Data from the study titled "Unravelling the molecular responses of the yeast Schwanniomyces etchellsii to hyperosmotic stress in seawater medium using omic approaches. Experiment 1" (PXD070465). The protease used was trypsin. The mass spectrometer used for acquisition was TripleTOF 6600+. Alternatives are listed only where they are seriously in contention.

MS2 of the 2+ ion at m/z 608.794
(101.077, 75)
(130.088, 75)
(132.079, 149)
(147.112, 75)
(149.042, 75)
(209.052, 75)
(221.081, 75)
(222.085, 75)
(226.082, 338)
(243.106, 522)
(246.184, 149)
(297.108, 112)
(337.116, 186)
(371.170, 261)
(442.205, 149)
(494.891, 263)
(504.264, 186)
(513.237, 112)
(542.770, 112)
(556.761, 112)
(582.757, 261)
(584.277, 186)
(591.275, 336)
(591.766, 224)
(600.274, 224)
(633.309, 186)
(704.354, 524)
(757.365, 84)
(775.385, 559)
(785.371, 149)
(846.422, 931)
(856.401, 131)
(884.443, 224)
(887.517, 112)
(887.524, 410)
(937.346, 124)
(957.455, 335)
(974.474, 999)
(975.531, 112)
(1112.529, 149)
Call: NQQAAAEEEVK
P(correct): 0.99
Other possibilities: -
PTMs: none
Theoretical neutral mass: 1215.5731 Da
Share of listed intensity explained: 64%
Backbone bonds with an ion: 8 of 10
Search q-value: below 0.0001
Stretches of unproven order: N1-Q2
What each peak is: 130.088 y1-NH3; 147.112 y1; 226.082 b2-NH3; 243.106 b2; 246.184 y2; 371.170 b3; 442.205 b4; 504.264 y4; 513.237 b5; 542.770 y10-H2O^2; 584.277 b6; 600.274 prec-NH3^2; 633.309 y5; 704.354 y6; 757.365 y7-H2O; 775.385 y7; 846.422 y8; 957.455 y9-NH3; 974.474 y9